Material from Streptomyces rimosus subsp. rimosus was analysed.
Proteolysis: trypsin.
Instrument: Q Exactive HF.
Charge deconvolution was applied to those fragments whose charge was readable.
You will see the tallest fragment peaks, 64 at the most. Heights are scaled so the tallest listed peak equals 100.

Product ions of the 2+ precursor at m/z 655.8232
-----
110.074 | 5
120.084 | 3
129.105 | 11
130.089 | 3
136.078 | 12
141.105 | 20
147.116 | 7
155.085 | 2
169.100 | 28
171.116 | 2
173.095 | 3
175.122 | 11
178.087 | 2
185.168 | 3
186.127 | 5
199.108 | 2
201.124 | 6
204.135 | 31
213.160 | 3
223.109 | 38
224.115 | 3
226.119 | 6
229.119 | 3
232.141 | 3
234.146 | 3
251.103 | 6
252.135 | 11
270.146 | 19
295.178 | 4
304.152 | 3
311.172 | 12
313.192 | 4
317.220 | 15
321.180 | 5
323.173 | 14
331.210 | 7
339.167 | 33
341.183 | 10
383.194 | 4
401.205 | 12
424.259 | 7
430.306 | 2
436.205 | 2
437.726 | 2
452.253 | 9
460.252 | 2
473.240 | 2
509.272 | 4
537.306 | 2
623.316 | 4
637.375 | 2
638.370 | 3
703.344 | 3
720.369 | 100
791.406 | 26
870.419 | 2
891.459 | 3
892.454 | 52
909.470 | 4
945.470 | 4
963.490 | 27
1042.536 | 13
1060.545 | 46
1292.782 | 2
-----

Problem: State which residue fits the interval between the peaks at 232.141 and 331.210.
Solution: Subtraction gives 99.069, which matches the residue mass of valine (V) (99.068).

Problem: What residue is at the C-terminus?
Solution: Residue: arginine (R).

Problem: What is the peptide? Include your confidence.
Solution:
1. SYPATAPYEVGR (prob. 99%)

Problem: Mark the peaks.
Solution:
136.078 → Imm-Y
175.122 → y1
201.124 → internal EV-CO
223.109 → a2
224.115 → a2 isotope
229.119 → internal EV
232.141 → y2
251.103 → b2
252.135 → internal PAT-H2O
270.146 → internal PAT
331.210 → y3
341.183 → internal PATA
437.726 → y8-H2O++
460.252 → y4
473.240 → y9-H2O++
623.316 → y5
703.344 → y6-NH3
720.369 → y6
791.406 → y7
892.454 → y8
963.490 → y9
1042.536 → y10-H2O
1060.545 → y10

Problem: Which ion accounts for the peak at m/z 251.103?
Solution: m/z 251.103 corresponds to b2, i.e. the first 2 residues (SY), charge 1+.

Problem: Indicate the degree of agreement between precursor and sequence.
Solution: Referenced to the computed m/z of 655.8224, the error is +1.2 ppm.

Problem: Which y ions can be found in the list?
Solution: y1, y2, y3, y4, y5, y6, y7, y8, y9 and y10.

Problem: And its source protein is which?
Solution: UPF0336 protein SRIMR7_22190 (SRIMR7_22190, A0ABY3Z3G8), residues 11 to 22.